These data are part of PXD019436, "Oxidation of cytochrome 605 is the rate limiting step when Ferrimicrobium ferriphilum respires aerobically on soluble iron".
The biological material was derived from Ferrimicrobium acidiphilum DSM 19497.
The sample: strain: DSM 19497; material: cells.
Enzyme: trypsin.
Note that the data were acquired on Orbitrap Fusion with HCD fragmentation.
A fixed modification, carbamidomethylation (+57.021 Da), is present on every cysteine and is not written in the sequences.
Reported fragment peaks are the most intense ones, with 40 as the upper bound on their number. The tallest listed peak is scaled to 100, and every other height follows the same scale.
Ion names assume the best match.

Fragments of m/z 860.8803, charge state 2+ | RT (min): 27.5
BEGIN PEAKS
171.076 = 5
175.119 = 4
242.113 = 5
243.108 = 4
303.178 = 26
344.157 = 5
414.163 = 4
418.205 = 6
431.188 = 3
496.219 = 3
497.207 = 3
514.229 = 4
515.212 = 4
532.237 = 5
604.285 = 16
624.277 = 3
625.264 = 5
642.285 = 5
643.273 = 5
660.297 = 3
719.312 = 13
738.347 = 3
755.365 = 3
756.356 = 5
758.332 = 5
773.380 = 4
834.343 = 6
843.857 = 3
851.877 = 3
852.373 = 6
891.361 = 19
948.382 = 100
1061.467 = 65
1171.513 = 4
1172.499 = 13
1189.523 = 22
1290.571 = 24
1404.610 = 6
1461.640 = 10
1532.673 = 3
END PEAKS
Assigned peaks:
| m/z | ion |
|---|---|
| 171.076 | b2-H2O |
| 175.119 | y1 |
| 242.113 | b3-H2O |
| 243.108 | AGN internal |
| 303.178 | y2 |
| 344.157 | NTQ internal |
| 414.163 | b5-NH3 |
| 418.205 | y3 |
| 431.188 | b5 |
| 514.229 | b6-H2O |
| 515.212 | b6-NH3 |
| 532.237 | b6 |
| 604.285 | y4 |
| 642.285 | b7-H2O |
| 643.273 | b7-NH3 |
| 660.297 | b7 |
| 719.312 | y5 |
| 755.365 | b8-H2O |
| 756.356 | b8-NH3 |
| 758.332 | y14-NH3²⁺ |
| 773.380 | b8 |
| 834.343 | y6 |
| 851.877 | parent-H2O²⁺ |
| 852.373 | parent-NH3²⁺ |
| 891.361 | y7 |
| 948.382 | y8 |
| 1061.467 | y9 |
| 1171.513 | y10-H2O |
| 1172.499 | y10-NH3 |
| 1189.523 | y10 |
| 1290.571 | y11 |
| 1404.610 | y12 |
| 1461.640 | y13 |
| 1532.673 | y14 |
Proposed peptide: STAGNTQLGGDDWDQR
ID confidence: 99%
Monoisotopic mass: 1719.7449 Da; Bond coverage: 14 of 15; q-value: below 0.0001; Protein: Chaperone protein DnaK (dnaK, A0A0D8FY77); Residues: 192-207; Species: Ferrimicrobium acidiphilum; Residues the ladder does not order: S1-T2